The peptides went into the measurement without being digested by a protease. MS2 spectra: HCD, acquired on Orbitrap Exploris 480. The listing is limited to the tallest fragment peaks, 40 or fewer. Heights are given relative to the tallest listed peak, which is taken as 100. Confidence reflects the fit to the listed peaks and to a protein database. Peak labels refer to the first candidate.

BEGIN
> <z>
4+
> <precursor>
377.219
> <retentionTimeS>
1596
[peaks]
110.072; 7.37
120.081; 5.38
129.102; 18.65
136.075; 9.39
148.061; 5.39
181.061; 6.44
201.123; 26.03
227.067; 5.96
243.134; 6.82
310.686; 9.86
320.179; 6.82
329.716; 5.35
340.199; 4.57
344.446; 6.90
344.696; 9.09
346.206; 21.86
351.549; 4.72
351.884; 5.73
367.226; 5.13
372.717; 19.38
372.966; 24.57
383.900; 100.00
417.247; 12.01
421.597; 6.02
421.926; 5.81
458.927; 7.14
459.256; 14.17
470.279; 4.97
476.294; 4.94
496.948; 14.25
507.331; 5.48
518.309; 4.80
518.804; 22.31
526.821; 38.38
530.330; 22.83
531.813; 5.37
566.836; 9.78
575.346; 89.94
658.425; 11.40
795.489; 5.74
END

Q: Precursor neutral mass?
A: Subtract 1.00728 from the m/z and multiply the result by 4: 1504.847 Da.

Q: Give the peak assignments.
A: {"417.247": "y3", "530.330": "y4", "658.425": "y5", "329.716": "y5(2+)", "795.489": "y6", "476.294": "y7(2+)", "526.821": "y8(2+)", "351.549": "y8(3+)", "575.346": "y9(2+)", "383.900": "y9(3+)", "421.597": "y10(3+)", "458.927": "b11(3+)", "243.134": "y2-H2O", "518.309": "y8-NH3(2+)", "566.836": "y9-NH3(2+)", "227.067": "b2-NH3", "372.717": "prec-H2O(4+)", "372.966": "prec-NH3(4+)", "110.072": "H immonium", "351.884": "y8(3+) isotope"}

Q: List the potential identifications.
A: QDLPTRHKIREL
Certainty: very high
Lower-ranked matches: nothing close

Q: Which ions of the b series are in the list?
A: b11.

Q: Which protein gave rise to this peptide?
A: DNA replication licensing factor MCM6 (MCM6, Q14566, Homo sapiens), residues 115 to 126.

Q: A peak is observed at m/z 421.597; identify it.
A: The ion at m/z 421.597 is y10(3+), corresponding to the last 10 residues (LPTRHKIREL), charge 3+.

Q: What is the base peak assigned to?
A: m/z 383.900 is due to y9(3+), that is, the last 9 residues (PTRHKIREL), charge 3+.